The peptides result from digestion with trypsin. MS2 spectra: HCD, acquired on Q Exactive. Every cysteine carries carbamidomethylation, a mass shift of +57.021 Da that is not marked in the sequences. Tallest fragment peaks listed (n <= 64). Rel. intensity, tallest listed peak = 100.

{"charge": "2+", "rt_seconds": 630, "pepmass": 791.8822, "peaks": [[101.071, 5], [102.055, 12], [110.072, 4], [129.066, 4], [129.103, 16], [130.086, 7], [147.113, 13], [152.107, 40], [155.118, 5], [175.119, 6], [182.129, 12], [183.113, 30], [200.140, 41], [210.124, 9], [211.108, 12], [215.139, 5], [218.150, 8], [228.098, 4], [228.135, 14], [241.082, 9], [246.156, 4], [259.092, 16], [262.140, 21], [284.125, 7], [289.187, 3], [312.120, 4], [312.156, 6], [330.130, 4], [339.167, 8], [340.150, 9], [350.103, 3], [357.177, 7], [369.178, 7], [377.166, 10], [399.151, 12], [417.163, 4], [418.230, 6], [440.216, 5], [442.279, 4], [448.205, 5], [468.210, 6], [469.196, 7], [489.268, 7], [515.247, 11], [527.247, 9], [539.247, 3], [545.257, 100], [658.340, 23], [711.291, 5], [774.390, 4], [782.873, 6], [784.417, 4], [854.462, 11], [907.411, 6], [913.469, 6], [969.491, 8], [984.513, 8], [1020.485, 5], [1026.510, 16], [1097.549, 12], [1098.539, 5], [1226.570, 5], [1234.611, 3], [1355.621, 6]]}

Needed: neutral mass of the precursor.
In daltons, 1581.750, from (m/z − 1.00728) × 2.

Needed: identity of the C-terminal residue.
K, lysine.

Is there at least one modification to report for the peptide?
Yes. Modification entry: crotonylation on K8.

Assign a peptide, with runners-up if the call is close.
  QVEEAGDK[Crotonyl]LPADDK: high

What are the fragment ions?
147.113 is y1, 262.140 is y2, 377.166 is y3, 448.205 is y4, 545.257 is y5, 658.340 is y6, 854.462 is y7, 969.491 is y8, 1026.510 is y9, 1097.549 is y10, 228.135 is b2, 357.177 is b3, 129.103 is y1-H2O, 130.086 is y1-NH3, 527.247 is y5-H2O, 210.124 is b2-H2O, 211.108 is b2-NH3, 339.167 is b3-H2O, 340.150 is b3-NH3, 468.210 is b4-H2O, 469.196 is b4-NH3, 539.247 is b5-H2O, 711.291 is b7-H2O, 907.411 is b8-H2O, 101.071 is a1, 200.140 is a2, 782.873 is precursor-H2O²⁺, 129.066 is internal AG, 241.082 is internal EE-H2O, 259.092 is internal EE, 284.125 is internal PAD, 312.120 is internal EEA-H2O, 312.156 is internal DK[Crotonyl], 330.130 is internal EEA, 369.178 is internal GDK[Crotonyl], 399.151 is internal PADD, 440.216 is internal AGDK[Crotonyl], 102.055 is E immonium

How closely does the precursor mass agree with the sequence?
The calculated m/z comes out at 791.8834, for an error of -1.5 ppm.

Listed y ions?
y1, y2, y3, y4, y5, y6, y7, y8, y9 and y10.